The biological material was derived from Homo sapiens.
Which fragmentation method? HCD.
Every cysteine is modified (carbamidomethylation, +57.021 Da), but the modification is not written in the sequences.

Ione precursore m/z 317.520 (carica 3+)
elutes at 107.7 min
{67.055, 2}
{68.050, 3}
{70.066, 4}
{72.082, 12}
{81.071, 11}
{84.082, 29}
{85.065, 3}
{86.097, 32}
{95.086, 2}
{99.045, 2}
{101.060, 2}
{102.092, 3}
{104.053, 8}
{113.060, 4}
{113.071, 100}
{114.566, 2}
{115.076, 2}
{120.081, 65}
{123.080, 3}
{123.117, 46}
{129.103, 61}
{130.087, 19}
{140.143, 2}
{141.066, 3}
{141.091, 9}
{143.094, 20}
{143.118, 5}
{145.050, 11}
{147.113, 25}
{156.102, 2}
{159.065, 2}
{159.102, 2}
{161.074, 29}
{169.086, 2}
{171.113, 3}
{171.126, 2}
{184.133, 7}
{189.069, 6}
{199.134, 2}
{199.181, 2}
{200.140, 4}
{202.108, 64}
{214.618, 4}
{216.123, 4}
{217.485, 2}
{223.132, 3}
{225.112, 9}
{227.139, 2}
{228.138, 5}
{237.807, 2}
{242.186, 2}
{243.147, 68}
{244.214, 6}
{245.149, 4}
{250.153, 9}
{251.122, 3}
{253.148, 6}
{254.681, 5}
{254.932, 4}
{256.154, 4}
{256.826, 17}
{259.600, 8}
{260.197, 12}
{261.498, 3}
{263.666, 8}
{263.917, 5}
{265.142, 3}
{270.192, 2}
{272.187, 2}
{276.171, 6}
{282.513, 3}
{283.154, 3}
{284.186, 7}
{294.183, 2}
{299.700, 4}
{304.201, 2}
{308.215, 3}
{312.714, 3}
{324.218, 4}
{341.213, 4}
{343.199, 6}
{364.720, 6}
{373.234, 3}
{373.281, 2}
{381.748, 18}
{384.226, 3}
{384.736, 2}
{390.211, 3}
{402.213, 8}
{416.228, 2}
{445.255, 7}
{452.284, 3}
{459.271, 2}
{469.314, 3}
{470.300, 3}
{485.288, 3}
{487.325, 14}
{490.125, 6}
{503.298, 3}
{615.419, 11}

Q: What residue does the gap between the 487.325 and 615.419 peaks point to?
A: With a residue mass of 128.095, lysine (K) matches the gap of 128.094.

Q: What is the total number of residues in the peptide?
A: 8 residues.

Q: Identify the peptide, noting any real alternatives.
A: GMFKNLLK (good, 90%)

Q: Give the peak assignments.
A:
- 120.081: imm. F
- 129.103: y1-H2O+
- 86.097: imm. L/I
- 161.074: a2+
- 84.082: imm. K-NH3
- 147.113: y1+
- 130.087: y1-NH3+
- 381.748: y6++
- 487.325: y4+
- 260.197: y2+
- 615.419: y5+
- 104.053: imm. M
- 189.069: b2+
- 299.700: y5-NH3++
- 470.300: y4-NH3+
- 373.234: y6-NH3++
- 390.211: int(FKN)
- 308.215: y5++
- 469.314: y4-H2O+
- 503.298: int(FKNL)
- 373.281: y3+
- 242.186: y2-H2O+

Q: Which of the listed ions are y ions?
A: y1, y2, y3, y4, y5 and y6.

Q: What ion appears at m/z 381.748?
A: The m/z 381.748 peak is y6++, meaning the last 6 residues (FKNLLK), charge 2+.

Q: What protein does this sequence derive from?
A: DNA-directed RNA polymerase II subunit RPB2 (POLR2B, P30876), residues 406 to 413.

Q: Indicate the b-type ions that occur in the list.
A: b2.